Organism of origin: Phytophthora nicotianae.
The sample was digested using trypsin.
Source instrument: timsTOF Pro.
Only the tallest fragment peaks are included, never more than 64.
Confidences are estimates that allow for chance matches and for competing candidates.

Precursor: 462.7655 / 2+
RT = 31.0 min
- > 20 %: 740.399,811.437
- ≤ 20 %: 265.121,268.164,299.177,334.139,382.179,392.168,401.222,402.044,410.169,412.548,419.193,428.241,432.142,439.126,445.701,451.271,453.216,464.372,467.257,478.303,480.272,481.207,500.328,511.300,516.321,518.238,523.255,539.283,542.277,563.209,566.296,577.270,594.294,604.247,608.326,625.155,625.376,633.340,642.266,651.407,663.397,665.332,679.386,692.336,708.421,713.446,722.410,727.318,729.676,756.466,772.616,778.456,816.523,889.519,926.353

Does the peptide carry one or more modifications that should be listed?
Modifications to report: none.

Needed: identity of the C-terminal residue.
K (lysine).

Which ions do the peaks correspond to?
478.303 is y4, 625.376 is y5 +F, 740.399 is y6 +D, 811.437 is y7 +A, 594.294 is b5, 566.296 is a5, 334.139 is internal ADF, 410.169 is internal DFF, 481.207 is internal ADFF, 523.255 is internal DFFL

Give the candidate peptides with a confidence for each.
1) IADFFLAK (99%)

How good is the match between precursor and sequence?
Taking 462.7631 as the calculated m/z, the error equals +5.2 ppm.

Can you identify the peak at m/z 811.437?
The peak at m/z 811.437 is the ion y7, which here means the last 7 residues (ADFFLAK), charge 1+.

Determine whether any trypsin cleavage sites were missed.
No missed cleavages.